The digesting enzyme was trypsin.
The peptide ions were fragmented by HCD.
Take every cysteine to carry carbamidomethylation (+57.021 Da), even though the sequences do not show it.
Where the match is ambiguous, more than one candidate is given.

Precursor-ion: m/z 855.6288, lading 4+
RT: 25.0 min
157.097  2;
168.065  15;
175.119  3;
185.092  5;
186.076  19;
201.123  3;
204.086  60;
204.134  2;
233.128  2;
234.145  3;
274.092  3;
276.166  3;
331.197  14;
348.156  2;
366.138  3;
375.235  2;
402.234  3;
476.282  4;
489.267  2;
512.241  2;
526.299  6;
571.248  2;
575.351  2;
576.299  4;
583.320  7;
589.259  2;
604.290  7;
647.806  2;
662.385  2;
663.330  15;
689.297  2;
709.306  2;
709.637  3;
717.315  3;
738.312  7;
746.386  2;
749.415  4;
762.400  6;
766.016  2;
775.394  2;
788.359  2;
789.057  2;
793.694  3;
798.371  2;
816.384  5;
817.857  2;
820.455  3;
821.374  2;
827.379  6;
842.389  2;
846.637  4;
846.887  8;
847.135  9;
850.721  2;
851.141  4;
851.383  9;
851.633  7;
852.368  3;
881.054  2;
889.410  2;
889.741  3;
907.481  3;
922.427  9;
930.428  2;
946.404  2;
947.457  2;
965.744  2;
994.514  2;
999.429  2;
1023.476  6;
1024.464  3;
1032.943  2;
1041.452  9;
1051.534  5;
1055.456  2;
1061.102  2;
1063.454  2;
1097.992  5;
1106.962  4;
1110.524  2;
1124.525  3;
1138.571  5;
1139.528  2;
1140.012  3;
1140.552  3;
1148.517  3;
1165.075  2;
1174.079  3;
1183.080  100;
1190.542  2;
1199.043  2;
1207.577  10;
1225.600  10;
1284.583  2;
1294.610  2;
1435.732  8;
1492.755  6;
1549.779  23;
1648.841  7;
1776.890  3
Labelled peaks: 157.097 (a2); 185.092 (b2); 204.134 (y2); 348.156 (b3); 526.299 (y5); 583.320 (y6); 604.290 (y11 2+); 647.806 (y12 2+); 689.297 (b13 2+); 746.386 (y7); 851.383 (precursor-NH3 4+); 851.633 (precursor-NH3 4+ isotope); 930.428 (y9-NH3); 947.457 (y9); 999.429 (b18 2+); 1063.454 (b19 2+); 1106.962 (b20 2+); 1110.524 (y10); 1190.542 (y11-NH3); 1207.577 (y11); 1294.610 (y12)
Hits:
- PSYGSGYQSHQGQQQSYNQSPYSNYGPPQGK - 90%
Mods: none
Chemical formula: C148H207N43O52
Mass error: -0.4 ppm
Matched intensity: 14%
Bond coverage: 12 of 30
Order not shown by the fragments: P1-S2, G4-Q13, Q14-N18, S23-N24, P27-Q29, G30-K31
Another precursor seems to contribute: EVTSAHTAEETTGNNHSSLDLTTTCVSSSAPSK, charge 4, m/z 855.65; its peaks: 234.145 (y2); 331.197 (y3); 402.234 (y4); 489.267 (y5); 576.299 (y6); 663.330 (y7); 762.400 (y8); 922.427 (y9); 1023.476 (y10); 1124.525 (y11)